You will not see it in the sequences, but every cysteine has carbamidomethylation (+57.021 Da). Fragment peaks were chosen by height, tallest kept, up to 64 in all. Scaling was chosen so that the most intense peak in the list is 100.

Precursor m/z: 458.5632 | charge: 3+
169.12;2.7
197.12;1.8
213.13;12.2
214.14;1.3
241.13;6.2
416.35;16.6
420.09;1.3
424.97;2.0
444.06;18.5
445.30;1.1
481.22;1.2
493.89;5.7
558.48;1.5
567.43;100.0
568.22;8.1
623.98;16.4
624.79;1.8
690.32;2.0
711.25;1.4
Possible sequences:
1. [+26.0157]-TIFFKDDGNYK	medium, 80%
Precursor neutral mass: 1372.668 Da
Assigned peaks: 711.25 y6 | 493.89 y8(2+) | 567.43 y9(2+) | 623.98 y10(2+) | 416.35 y10(3+) | 241.13 b2 | 213.13 a2

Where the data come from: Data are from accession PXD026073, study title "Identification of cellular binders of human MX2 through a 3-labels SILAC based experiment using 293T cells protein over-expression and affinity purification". Organism of origin: Homo sapiens. Sample details: strain: 293T; material: cell lysate; extract: streptavidin affinity purification. Digestion was done with trypsin. The mass spectrometer used for acquisition was LTQ Orbitrap Velos. Fragment tolerance: 0.5 m/z.